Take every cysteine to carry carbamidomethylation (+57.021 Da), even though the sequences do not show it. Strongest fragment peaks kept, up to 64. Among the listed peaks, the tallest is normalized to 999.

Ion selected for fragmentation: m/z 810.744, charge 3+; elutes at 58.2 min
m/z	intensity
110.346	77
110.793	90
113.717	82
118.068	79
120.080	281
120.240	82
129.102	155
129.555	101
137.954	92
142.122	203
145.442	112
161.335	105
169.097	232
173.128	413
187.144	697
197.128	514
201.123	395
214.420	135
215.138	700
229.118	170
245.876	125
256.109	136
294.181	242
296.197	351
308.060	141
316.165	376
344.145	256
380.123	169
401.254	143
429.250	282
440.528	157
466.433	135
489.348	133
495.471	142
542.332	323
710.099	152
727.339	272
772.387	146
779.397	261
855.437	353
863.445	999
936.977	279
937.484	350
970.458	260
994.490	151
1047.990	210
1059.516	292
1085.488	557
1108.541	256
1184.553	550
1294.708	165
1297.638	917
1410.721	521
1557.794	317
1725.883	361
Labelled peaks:
* 294.18 = y(2)
* 727.34 = y(6)
* 855.44 = y(7)
* 970.46 = y(8)
* 1085.49 = y(9)
* 1184.55 = y(10)
* 1297.64 = y(11)
* 1410.72 = y(12)
* 1557.79 = y(13)
* 779.40 = y(13)++
* 1725.88 = y(15)
* 863.45 = y(15)++
* 936.98 = y(16)++
* 994.49 = y(17)++
* 1108.54 = y(19)++
* 215.14 = b(2)
* 129.10 = y(1)-H2O
* 197.13 = b(2)-H2O
* 296.20 = b(3)-H2O
* 187.14 = a(2)
* 169.10 = internal-PA
* 173.13 = internal-TV-CO
* 201.12 = internal-TV
* 229.12 = internal-VE
* 316.17 = internal-FPA
* 344.15 = internal-VED
* 429.25 = internal-PAFI
* 542.33 = internal-PAFIL
* 120.08 = Imm-F
* 937.48 = y(16)++ iso1
First choice: ITVEDFPAFILVDDKGNDFFK
Reliability: confident, 99%
Mods: none | Theoretical neutral mass: 2429.2155 Da | Residues whose order the peaks leave open: I1-T2, V3-E4, P7-A8, G16-F19, F20-K21

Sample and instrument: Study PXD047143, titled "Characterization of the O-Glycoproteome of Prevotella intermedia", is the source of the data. The biological source of the sample is Prevotella intermedia ATCC 25611 = DSM 20706. Sample details: strain: ATCC 25611. Protease: trypsin. Instrument | Orbitrap Fusion Lumos.